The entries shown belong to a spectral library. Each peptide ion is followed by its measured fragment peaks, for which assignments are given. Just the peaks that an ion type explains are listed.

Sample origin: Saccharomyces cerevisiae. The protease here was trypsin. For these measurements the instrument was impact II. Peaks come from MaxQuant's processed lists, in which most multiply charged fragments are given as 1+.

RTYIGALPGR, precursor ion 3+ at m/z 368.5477
232.137 3 y2+
241.130 3 b2-NH3+
258.154 5 b2+
277.153 3 y6-NH3++
311.180 3 y3-H2O+
329.193 100 y3+
393.225 27 a3+
404.190 9 b3-NH3+
421.219 27 b3+
442.277 9 y4+
506.309 15 a4+
513.312 7 y5+
534.299 3 b4+
570.334 22 y6+
591.327 44 b5+
634.369 50 a6+
662.360 24 b6+
Reliability: 99%